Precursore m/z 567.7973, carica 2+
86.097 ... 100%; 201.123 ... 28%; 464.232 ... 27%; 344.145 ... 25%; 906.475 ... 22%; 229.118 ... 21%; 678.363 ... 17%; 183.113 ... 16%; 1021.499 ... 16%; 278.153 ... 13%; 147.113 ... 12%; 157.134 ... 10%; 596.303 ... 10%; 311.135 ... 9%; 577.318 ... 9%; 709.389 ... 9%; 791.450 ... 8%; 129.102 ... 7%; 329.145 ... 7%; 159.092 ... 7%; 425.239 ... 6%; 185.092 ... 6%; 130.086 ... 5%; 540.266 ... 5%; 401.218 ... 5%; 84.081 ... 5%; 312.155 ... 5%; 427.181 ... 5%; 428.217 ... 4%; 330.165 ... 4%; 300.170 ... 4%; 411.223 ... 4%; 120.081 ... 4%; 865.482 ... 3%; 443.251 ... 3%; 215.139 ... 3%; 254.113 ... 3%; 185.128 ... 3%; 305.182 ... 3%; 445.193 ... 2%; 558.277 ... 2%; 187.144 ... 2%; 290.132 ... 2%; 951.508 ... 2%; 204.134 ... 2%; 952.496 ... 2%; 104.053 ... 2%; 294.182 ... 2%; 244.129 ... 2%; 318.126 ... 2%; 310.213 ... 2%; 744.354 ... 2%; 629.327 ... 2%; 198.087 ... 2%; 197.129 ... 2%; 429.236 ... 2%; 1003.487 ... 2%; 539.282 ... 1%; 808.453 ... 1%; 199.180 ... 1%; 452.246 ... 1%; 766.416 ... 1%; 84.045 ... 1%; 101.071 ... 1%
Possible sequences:
1. LDDLTIWMK | 99%
Mods: none
Elemental formula: C52H83N11O15S
Calculated mass: 1133.5791 Da
Explained intensity: 74%
Precursor neutral mass: 1133.580 Da
Stretches of unproven order: none
Ions assigned: 86.097 [Imm-L/I], 201.123 [a2], 464.232 [y3], 344.145 [b3], 906.475 [y7], 229.118 [b2], 678.363 [y5], 1021.499 [y8], 278.153 [y2], 147.113 [y1], 577.318 [y4], 791.450 [y6], 129.102 [y1-18], 159.092 [Imm-W], 130.086 [y1-17], 540.266 [b5-18], 401.218 [int. TIW], 84.081 [Imm-K-17], 312.155 [int. DLT-18], 330.165 [int. DLT], 300.170 [int. IW], 443.251 [int. DLTI], 215.139 [int. LT], 445.193 [int. DDLT], 558.277 [b5], 187.144 [int. LT-28], 290.132 [int. WM-28], 104.053 [Imm-M], 318.126 [int. WM], 197.129 [int. LT-18], 1003.487 [y8-18]

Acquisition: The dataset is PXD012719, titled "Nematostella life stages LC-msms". Species sampled: Nematostella vectensis. Peptides were generated by digestion with trypsin. Note that the instrument was Q Exactive. Fragment peaks have been charge-reduced to 1+ wherever their charge could be determined.